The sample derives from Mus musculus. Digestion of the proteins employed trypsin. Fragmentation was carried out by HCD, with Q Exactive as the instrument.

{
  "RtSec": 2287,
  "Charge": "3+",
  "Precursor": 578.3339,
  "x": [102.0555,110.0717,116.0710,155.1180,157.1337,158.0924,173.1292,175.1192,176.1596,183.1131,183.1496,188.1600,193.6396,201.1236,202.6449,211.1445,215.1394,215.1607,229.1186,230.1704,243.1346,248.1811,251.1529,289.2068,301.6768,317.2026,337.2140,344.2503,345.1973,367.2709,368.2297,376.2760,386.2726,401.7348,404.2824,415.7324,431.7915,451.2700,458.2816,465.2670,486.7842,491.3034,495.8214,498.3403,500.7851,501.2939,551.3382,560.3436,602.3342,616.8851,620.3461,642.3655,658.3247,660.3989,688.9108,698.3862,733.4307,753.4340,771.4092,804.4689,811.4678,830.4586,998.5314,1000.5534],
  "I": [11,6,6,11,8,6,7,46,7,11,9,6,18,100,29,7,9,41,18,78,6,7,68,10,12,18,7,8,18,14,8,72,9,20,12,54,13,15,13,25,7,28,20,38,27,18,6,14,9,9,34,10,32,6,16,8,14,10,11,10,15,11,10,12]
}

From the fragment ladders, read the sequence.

The precursor ion (m/z 578.3339, charge 3+) has a neutral mass of 1731.980 Da.

Reading the y ions from the C-terminus, with water plus a proton (19.018) as the start:
y1 376.2760: +357.2582 = K(+229.16)
y2 491.3034: +115.0274 = D
y3 620.3461: +129.0427 = E
y4 733.4307: +113.0846 = L/I
y5 804.4689: +71.0382 = A
The whole peptide (MH+) lies 928.52 above the last y ion, matching a gap, left open

Reading from the N-terminal end, the b series starts at a proton (1.007):
b1 386.2726: +385.2653 = R with the terminal +229.16
b2 501.2939: +115.0213 = D
b? 830.4586: +329.1647 = a gap, left open

From b 830.4586, y 804.4689 and the neutral mass: 99.07 = V

What the steps support is (tmt)-RD[329.1647]VALEDK(tmt); they leave the rest open. L is written for L/I.

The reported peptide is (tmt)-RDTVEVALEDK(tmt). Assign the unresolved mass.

329.1647: TVE, 329.159 by calculation
Whole peptide: calculated 1731.977 Da, measured 1731.980.

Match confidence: near certain, 99%
Fragment annotation:
- immonium E, 102.0555
- b(1)++, 193.6396
- whole tag, 230.1704
- b(2)++, 251.1529
- b(3)++, 301.6768
- y(1), 376.2760
- b(1), 386.2726
- b(5)++, 415.7324
- b(6)++, 465.2670
- y(2), 491.3034
- b(7)++, 500.7851
- b(2), 501.2939
- y(3)-H2O, 602.3342
- y(3), 620.3461
- y(4), 733.4307
- y(5), 804.4689
- b(5), 830.4586